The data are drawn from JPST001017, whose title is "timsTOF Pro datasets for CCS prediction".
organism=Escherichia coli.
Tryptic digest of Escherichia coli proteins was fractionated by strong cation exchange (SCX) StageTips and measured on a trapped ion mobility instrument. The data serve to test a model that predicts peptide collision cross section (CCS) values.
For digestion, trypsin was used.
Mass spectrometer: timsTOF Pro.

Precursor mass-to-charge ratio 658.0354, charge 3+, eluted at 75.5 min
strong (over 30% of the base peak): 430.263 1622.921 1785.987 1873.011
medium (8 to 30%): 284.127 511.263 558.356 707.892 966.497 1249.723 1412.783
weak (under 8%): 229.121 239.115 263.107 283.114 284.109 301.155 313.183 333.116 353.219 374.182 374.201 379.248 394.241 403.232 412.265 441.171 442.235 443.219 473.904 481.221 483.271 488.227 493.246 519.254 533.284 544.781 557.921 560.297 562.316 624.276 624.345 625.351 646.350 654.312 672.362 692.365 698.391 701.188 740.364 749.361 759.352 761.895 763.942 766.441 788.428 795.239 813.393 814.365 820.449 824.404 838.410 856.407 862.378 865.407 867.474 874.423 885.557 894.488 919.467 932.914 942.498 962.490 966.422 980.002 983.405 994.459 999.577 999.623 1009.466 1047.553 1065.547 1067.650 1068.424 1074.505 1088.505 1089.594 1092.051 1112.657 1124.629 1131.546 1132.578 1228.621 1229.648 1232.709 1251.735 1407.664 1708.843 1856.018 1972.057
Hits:
- VSYPIYHIDNIVKPVSK (0.99)
Elemental formula: C93H146N22O25
Monoisotopic mass: 1971.0829 Da
Explained intensity: 50%
Backbone bonds with an ion: 11 of 16
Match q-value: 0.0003
From protein: Phosphoenolpyruvate carboxykinase (ATP) (pckA, Q8X733)
Order taken from the database: P4-I5, N10-V12, V15-K17
Fragment assignments: 430.263 is y4; 558.356 is y5; 999.577 is y9; 1112.657 is y10; 1249.723 is y11; 625.351 is y11 2+; 1412.783 is y12; 1622.921 is y14; 1785.987 is y15; 1873.011 is y16; 560.297 is b5; 544.781 is b9 2+; 820.449 is b14 2+; 1232.709 is y11-NH3; 698.391 is y12-NH3 2+; 1856.018 is y16-NH3; 511.263 is int. PIYH; 624.345 is int. PIYHI